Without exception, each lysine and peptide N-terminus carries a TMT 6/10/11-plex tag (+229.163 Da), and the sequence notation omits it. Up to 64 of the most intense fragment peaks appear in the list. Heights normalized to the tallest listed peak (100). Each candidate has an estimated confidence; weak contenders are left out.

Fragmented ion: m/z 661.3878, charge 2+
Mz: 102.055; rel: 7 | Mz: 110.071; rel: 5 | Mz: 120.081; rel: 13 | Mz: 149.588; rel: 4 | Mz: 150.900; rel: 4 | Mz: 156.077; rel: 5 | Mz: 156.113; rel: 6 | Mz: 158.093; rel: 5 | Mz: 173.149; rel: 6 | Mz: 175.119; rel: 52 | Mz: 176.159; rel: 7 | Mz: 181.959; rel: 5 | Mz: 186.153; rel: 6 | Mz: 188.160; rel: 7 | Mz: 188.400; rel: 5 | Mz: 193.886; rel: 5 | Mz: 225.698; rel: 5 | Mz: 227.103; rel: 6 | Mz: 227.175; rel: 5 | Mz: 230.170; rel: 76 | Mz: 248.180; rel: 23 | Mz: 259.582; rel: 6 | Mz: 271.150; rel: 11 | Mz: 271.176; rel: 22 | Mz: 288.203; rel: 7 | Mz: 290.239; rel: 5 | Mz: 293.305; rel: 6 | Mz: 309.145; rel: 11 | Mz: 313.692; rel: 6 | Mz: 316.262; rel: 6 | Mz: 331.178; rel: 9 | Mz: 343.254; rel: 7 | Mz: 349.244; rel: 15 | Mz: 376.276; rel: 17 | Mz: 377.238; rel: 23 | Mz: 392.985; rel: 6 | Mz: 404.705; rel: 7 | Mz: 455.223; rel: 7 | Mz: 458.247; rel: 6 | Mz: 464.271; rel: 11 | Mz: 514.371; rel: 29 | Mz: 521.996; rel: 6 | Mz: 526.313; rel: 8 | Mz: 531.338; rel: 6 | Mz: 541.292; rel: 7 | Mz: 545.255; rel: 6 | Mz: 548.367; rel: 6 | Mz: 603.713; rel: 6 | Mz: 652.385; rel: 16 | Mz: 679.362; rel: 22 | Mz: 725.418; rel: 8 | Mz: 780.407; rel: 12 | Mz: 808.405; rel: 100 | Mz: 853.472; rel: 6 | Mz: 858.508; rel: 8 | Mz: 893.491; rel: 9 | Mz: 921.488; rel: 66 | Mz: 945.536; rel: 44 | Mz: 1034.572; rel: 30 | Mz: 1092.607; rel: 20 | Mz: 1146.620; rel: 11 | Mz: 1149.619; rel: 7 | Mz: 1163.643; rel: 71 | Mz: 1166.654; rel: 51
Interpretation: FSSQELILR
Probability correct: 0.99
Runners-up: nothing close
Modifications: only the fixed ones | Monoisotopic mass: 1320.7604 Da | Intensity explained: 57% | Bond coverage: 7 of 8 | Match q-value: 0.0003 | Order taken from the database: S3-Q4
What each peak is:
| m/z | ion |
|---|---|
| 808.405 | b5+ |
| 230.170 | whole tag |
| 921.488 | b6+ |
| 175.119 | y1+ |
| 945.536 | y8+ |
| 1034.572 | b7+ |
| 514.371 | y4+ |
| 377.238 | b1+ |
| 679.362 | b4+ |
| 271.176 | y2-NH3+ |
| 652.385 | precursor-H2O++ |
| 349.244 | a1+ |
| 120.081 | imm F |
| 780.407 | a5+ |
| 464.271 | b2+ |
| 893.491 | a6+ |
| 858.508 | y7+ |
| 102.055 | imm E |
| 288.203 | y2+ |
| 227.175 | int(LI) |
| 158.093 | y1-NH3+ |

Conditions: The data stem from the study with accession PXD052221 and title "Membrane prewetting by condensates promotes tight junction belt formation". Species: Canis lupus familiaris. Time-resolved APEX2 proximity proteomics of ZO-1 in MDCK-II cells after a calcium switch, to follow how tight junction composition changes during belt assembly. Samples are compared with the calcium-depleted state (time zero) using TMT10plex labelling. Conditions of this sample: strain: MDCK-II. For digestion, trypsin was used. Recorded on Orbitrap Fusion Lumos.